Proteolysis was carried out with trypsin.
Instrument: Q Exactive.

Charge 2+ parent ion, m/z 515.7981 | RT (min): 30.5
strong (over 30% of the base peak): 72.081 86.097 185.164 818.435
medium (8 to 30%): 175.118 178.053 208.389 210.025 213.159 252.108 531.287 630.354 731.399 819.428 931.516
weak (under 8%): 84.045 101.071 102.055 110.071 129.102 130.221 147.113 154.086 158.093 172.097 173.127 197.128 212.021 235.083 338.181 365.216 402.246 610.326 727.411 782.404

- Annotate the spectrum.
  175.12 (y1 +R), 402.25 (y3 +QV), 531.29 (y4 +E), 630.35 (y5 +V), 731.40 (y6 +T), 818.44 (y7 +S), 931.52 (y8 +L), 213.16 (b2 +VL), 158.09 (y1-NH3), 185.16 (a2), 72.08 (imm V), 84.05 (imm E-H2O), 86.10 (imm L/I), 101.07 (imm Q), 102.06 (imm E)

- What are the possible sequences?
  VLSTVEQVR (firm)

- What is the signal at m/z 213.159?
  m/z 213.159 is labelled b2, which refers to the first 2 residues (VL), charge 1+.

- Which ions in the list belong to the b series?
  b2.